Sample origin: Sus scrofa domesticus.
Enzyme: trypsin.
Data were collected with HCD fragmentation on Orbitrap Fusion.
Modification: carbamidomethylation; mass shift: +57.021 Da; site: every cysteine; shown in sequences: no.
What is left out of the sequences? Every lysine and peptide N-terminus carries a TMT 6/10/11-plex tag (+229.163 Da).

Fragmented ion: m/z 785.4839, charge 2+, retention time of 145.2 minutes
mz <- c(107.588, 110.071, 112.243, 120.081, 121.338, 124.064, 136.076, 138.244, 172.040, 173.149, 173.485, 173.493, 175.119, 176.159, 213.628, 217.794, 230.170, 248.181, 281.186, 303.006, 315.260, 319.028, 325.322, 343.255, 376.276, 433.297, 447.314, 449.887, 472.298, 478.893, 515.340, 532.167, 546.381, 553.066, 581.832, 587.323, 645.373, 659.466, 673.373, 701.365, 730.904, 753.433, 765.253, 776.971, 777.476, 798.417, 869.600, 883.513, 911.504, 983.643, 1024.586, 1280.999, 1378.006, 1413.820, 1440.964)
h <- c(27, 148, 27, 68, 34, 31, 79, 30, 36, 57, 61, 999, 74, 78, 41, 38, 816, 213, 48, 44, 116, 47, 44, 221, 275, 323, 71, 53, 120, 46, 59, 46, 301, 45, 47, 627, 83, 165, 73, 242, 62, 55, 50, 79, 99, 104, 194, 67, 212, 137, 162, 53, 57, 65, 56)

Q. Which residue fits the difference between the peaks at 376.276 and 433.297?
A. Observed 57.021, residue mass 57.021, matched to glycine (G).

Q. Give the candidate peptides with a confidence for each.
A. LEDNPIILGK, very strong, 99%

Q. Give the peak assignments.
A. 376.276: y(1) | 433.297: y(2) | 546.381: y(3) | 659.466: y(4) | 869.600: y(6) | 983.643: y(7) | 343.255: b(1) | 472.298: b(2) | 587.323: b(3) | 701.365: b(4) | 798.417: b(5) | 911.504: b(6) | 1024.586: b(7) | 315.260: a(1) | 673.373: a(4) | 883.513: a(6) | 776.971: precursor-NH3^2 | 230.170: whole tag | 777.476: precursor-NH3^2 iso1

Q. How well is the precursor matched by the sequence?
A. The mass error is -0.7 ppm, as the calculated m/z is 785.4844.

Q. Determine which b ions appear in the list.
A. b1, b2, b3, b4, b5, b6 and b7.